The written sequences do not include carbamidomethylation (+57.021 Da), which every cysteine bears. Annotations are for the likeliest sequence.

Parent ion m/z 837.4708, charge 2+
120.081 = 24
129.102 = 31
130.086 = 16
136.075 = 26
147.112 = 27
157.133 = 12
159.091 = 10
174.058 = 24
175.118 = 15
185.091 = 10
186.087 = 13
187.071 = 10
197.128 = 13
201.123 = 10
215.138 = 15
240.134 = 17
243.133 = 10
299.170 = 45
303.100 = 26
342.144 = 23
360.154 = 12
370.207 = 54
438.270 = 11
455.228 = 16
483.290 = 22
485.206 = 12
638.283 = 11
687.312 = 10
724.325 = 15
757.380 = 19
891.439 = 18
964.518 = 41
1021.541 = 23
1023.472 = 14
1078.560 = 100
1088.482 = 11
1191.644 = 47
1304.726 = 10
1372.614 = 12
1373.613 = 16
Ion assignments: 175.118 -> y1 +R, 964.518 -> y10, 1021.541 -> y11 +G, 1078.560 -> y12 +G, 1191.644 -> y13 +L, 1304.726 -> y14 +L, 299.170 -> b3 +AIN, 370.207 -> b4 +A, 483.290 -> b5 +L, 157.133 -> a2, 185.091 -> internal PS, 186.087 -> internal NA, 201.123 -> internal LS
Best match: AINALLGGPGPLSGPSPR 90%
Theoretical neutral mass: 1672.9261 Da | Mass error: +0.6 ppm | Matched intensity: 47% | Bond coverage: 7 of 17 | Taxon: Sparus aurata | Neutral mass: 1672.927 Da

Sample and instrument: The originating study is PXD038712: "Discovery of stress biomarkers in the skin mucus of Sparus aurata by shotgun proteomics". Sample source (organism): Sparus aurata. Gilthead seabream were exposed to mild and more intense levels of different stressors (overcrowding, repeated net-handling, hypoxia) in triplicate tanks, with four fish per tank sampled. Skin mucus proteomes were profiled by shotgun proteomics to find minimally invasive stress biomarkers and stress-related pathway changes. Experimental condition: material: skin mucus; treatment: hypoxia. The digestion used trypsin. Acquisition instrument: Q Exactive.